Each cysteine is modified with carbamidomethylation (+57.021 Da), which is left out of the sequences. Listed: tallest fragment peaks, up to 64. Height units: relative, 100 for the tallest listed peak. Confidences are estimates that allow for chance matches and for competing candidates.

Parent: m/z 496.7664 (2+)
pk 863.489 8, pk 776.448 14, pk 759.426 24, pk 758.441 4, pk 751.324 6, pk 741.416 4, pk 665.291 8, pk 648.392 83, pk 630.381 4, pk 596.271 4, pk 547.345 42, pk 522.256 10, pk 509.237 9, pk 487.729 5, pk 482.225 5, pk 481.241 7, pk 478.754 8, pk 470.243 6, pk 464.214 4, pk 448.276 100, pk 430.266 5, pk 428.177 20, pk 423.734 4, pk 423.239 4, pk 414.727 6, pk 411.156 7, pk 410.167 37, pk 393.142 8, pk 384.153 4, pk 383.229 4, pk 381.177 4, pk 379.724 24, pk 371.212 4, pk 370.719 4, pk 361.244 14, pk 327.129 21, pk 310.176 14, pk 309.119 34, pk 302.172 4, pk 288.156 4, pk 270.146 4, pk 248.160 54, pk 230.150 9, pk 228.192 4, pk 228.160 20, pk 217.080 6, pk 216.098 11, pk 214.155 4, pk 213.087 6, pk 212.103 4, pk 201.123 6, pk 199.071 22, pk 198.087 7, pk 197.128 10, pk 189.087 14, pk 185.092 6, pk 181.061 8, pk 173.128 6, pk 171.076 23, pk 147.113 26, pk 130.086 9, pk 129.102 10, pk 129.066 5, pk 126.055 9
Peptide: ESQTVSITK - 99%
Monoisotopic mass: 991.5186 Da | Precursor mass error: -0.3 ppm | Share of listed intensity explained: 65% | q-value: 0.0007
Fragment ions:
- 129.102: y1-H2O+
- 130.086: y1-NH3+
- 147.113: y1+
- 173.128: internal TV-CO
- 189.087: a2+
- 198.087: internal SQ-H2O
- 199.071: b2-H2O+
- 201.123: internal TV
- 216.098: internal SQ
- 217.080: b2+
- 230.150: y2-H2O+
- 248.160: y2+
- 270.146: internal TVS-H2O
- 288.156: internal TVS
- 302.172: internal SIT
- 327.129: b3-H2O+
- 361.244: y3+
- 379.724: y7-H2O++
- 423.239: y8-H2O++
- 423.734: y8-NH3++
- 428.177: b4-H2O+
- 430.266: y4-H2O+
- 448.276: y4+
- 547.345: y5+
- 630.381: y6-H2O+
- 648.392: y6+
- 758.441: y7-H2O+
- 759.426: y7-NH3+
- 776.448: y7+
- 863.489: y8+

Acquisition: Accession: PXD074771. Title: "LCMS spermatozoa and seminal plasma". Origin (species): Equus caballus. Sample conditions: material: seminal plasma. Digestion protease: trypsin. The fragmentation method was HCD, and the measurements were made on Q Exactive HF.